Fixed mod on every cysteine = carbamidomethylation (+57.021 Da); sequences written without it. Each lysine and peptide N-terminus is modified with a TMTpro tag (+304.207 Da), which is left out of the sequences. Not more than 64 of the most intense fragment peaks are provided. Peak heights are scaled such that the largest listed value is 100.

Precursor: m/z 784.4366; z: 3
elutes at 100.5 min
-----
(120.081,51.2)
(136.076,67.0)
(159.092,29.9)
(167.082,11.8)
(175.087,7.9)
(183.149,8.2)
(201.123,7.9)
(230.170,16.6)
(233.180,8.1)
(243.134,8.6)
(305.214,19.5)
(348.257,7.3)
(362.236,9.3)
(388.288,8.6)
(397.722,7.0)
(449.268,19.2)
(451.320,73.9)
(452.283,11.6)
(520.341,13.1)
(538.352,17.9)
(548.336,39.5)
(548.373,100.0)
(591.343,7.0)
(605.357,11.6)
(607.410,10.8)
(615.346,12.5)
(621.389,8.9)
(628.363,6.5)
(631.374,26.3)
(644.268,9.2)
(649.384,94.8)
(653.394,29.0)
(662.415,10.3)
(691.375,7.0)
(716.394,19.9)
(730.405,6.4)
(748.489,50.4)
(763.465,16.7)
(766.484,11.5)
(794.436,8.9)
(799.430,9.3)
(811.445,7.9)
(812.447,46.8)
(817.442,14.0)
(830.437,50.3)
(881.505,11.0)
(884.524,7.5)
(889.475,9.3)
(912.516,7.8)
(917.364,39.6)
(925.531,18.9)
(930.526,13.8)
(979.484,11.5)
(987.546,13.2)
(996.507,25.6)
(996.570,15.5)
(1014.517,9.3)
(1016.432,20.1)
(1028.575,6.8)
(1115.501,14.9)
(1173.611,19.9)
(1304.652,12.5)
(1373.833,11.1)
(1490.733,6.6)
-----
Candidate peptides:
- FTYTLGEGMWLPLSK: secure, 98%
Theoretical neutral mass: 2350.2892 Da
Matched intensity: 35%
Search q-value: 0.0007
Organism: Rattus norvegicus
Measured neutral mass: 2350.288 Da
Residues whose order the peaks leave open: T2-Y3, E7-G8, P12-L13
Peaks accounted for: 451.320 y1 | 136.076 imm(Y) | 120.081 imm(F) | 748.489 y4 | 159.092 imm(W) | 1173.611 b8 | 716.394 b3 | 305.214 whole tag | 538.352 y2 | 817.442 b4 | 930.526 b5 | 987.546 b6 | 520.341 y2-18 | 1304.652 b9 | 452.283 b1 | 799.430 b4-18 | 912.516 b5-18 | 1490.733 b10

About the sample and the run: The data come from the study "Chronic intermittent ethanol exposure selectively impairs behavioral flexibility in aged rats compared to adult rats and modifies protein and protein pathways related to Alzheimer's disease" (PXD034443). The sample was sourced from Rattus norvegicus. The sample: material: hippocampus; time: young adult (8 weeks old at start); tmt mix: ethanol gavage and water gavage rats; fraction: 21. The proteins had been digested by trypsin. These spectra were measured on Q Exactive HF.